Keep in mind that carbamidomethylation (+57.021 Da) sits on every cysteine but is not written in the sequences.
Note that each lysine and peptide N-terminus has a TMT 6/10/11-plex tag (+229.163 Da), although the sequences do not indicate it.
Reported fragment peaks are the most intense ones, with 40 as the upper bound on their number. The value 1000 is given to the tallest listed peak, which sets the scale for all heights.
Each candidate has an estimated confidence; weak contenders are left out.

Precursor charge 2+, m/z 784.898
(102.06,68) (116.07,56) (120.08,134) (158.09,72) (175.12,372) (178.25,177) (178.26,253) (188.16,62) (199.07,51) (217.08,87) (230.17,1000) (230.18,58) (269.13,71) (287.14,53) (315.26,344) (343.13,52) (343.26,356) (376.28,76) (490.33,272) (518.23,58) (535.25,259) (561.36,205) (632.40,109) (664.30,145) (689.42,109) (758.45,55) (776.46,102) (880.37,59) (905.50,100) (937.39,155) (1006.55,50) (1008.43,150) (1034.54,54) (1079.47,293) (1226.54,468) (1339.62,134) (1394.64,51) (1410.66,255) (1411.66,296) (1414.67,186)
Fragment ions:
| m/z | ion |
|---|---|
| 175.12 | y1 |
| 535.25 | y5 |
| 664.30 | y6 |
| 880.37 | y8 |
| 937.39 | y9 |
| 1008.43 | y10 |
| 1079.47 | y11 |
| 1226.54 | y12 |
| 343.26 | b1 |
| 490.33 | b2 |
| 561.36 | b3 |
| 632.40 | b4 |
| 689.42 | b5 |
| 776.46 | b6 |
| 905.50 | b7 |
| 1034.54 | b8 |
| 158.09 | y1-NH3 |
| 287.14 | y2-NH3 |
| 518.23 | y5-NH3 |
| 758.45 | b6-H2O |
| 315.26 | a1 |
| 1006.55 | a8 |
| 199.07 | internal SE-H2O |
| 217.08 | internal SE |
| 102.06 | immonium E |
| 120.08 | immonium F |
| 230.17 | cleaved tag |
Best hit: LFAAGSEESGSER (confidence 99%)
Modifications: only the fixed ones | Elemental formula: C63[13C]4H106N17[15N]O25 | Share of listed intensity explained: 75% | Taxon: Desulfitobacterium hafniense | Measured neutral mass: 1567.781 Da | Peptide ends: one end was not made by the enzyme

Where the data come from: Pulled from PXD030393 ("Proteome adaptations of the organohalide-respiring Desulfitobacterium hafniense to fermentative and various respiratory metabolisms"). The sample analysed here came from Desulfitobacterium hafniense DCB-2. Cell pellets sonicated, SDS-solubilised, FASP digestion with Lys-C/trypsin, TMT10plex labelling, pooled, OFF-Gel fractionation into 12 fractions; nano RP C18 LC on Orbitrap Fusion Lumos, top-speed DDA with HCD. Proteolysis was carried out with trypsin. Precursors were fragmented using HCD; instrument: Orbitrap Fusion Lumos.